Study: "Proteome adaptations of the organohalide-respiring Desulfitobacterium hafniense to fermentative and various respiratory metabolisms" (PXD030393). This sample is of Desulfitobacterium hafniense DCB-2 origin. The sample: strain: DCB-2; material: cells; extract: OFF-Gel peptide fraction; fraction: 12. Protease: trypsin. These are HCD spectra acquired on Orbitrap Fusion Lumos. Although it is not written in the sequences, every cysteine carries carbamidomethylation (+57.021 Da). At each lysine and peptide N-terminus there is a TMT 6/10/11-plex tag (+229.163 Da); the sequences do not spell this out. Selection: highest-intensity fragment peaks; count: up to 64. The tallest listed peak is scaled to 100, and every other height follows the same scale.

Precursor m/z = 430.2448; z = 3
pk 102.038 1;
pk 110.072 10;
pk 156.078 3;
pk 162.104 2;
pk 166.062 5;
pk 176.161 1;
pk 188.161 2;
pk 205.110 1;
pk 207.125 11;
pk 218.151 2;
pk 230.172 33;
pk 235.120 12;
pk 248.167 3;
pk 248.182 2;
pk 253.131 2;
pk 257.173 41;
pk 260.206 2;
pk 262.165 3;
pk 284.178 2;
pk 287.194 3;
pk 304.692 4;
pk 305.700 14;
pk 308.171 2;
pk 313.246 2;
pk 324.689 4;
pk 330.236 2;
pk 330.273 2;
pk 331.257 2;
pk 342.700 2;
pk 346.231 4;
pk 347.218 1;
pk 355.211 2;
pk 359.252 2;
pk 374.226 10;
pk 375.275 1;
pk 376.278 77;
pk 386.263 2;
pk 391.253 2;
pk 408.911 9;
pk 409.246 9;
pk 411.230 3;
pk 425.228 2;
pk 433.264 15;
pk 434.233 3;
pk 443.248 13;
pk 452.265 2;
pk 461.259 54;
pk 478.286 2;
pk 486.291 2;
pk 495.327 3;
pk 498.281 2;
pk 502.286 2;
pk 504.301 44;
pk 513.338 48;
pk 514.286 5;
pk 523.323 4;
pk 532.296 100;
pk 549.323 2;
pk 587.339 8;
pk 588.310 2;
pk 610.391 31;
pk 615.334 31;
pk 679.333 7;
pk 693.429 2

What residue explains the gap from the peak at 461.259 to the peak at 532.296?
The residue matching the gap of 71.037 is alanine (A), residue mass 71.037.

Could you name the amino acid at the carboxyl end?
Lysine, written K.

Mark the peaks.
{"b4": 532.296, "y1": 376.278, "b3": 461.259, "y2": 513.338, "a4": 504.301, "y2^2+": 257.173, "whole tag": 230.172, "y3": 610.391, "b5-CH4SO": 615.334, "a3": 433.264, "y3^2+": 305.700, "b3-H2O": 443.248, "internal PH": 235.120, "internal PH-CO": 207.125, "immonium H": 110.072, "b2": 374.226, "precursor-CH4SO^3+ iso1": 409.246, "precursor-CH4SO^3+": 408.911, "b5": 679.333, "b4-H2O": 514.286, "a2": 346.231, "b1": 287.194, "y2-H2O": 495.327, "y4-CH4SO": 693.429, "y1-NH3": 359.252}

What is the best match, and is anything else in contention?
GSSAM[Oxidation]PHK
Certainty: very strong, 99%